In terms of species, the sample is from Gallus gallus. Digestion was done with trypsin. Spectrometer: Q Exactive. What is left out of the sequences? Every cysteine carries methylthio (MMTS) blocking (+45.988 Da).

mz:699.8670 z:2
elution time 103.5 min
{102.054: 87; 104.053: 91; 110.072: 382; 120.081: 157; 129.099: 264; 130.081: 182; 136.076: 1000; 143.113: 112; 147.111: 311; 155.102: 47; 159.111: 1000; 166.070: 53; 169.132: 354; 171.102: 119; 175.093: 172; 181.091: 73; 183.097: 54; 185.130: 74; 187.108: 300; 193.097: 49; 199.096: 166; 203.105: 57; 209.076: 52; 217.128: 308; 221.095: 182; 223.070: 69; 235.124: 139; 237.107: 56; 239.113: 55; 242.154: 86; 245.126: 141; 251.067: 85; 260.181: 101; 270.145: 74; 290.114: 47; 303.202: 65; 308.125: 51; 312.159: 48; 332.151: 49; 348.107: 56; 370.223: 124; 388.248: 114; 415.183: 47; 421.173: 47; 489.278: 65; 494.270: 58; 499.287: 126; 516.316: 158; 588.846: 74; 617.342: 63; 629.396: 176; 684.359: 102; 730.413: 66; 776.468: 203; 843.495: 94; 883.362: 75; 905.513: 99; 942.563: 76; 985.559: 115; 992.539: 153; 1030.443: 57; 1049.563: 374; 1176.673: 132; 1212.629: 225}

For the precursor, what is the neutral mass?
Multiplying (m/z − 1.00728) by 2 gives a neutral mass of 1397.719 Da.

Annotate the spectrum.
Imm-E 102.054, Imm-F 120.081, Imm-Y 136.076, y1 147.111, a2 159.111, b2 187.108, int YGS-H2O 290.114, int YGS 308.125, y3 388.248, int GSEF 421.173, y4-NH3 499.287, y4 516.316, y5 629.396, y6 776.468, y7 905.513, y8 992.539, y9 1049.563, y10 1212.629

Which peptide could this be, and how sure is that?
SVYGSEFIQQLK 99%

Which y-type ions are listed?
y1, y3, y4, y5, y6, y7, y8, y9 and y10.